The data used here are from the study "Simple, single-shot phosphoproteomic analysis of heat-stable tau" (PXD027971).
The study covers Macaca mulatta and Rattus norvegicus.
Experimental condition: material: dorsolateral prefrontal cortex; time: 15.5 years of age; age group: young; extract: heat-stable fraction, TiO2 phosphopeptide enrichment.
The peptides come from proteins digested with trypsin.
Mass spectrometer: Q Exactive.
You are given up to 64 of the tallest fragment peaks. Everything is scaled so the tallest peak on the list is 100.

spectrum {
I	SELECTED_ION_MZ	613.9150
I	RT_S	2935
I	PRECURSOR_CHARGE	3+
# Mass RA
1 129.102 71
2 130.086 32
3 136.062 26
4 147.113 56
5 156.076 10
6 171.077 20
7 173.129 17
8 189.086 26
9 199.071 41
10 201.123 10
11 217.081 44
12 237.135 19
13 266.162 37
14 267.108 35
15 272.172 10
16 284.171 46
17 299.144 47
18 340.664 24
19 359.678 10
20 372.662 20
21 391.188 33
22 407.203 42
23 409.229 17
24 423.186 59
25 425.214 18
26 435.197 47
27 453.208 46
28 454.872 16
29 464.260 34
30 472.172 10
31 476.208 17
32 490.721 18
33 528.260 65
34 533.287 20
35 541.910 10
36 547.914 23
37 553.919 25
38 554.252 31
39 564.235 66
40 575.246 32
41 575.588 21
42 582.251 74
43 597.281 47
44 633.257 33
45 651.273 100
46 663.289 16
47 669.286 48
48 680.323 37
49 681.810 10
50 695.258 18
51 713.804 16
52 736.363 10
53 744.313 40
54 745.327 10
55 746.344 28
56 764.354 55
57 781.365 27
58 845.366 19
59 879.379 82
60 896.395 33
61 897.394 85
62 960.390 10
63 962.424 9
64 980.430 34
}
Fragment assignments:
147.113 y1
284.171 y2
528.260 y4
695.258 y5
472.172 y7++
217.081 b2
453.208 b4
582.251 b5
669.286 b6
897.394 b8
129.102 y1-H2O
130.086 y1-NH3
266.162 y2-H2O
464.260 y4-CH4SO
597.281 y5-H3PO4
299.144 y5-H3PO4++
744.313 y6-H3PO4
372.662 y6-H3PO4++
845.366 y7-H3PO4
423.186 y7-H3PO4++
960.390 y8-H3PO4
713.804 y12-H3PO4++
199.071 b2-H2O
435.197 b4-H2O
564.235 b5-H2O
651.273 b6-H2O
764.354 b7-H2O
879.379 b8-H2O
980.430 b9-H2O
490.721 b9-H2O++
189.086 a2
425.214 a4
554.252 a5
173.129 int(SI-CO)
201.123 int(SI)
237.135 int(VH)
267.108 int(HE)
Candidates:
1. ESVHESIDTM[Oxidation]S[Phospho]PM[Oxidation]HK	99%
Mods: oxidation on M10, phosphorylation on S11 and oxidation on M13
Chemical formula: C71H115N20O31PS2
Calculated mass: 1838.7216 Da
Precursor error: +0.8 ppm
Intensity explained: 73%
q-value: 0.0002
Stretches of unproven order: E1-S2, V3-H4, I7-D8, T9-M10, P12-M13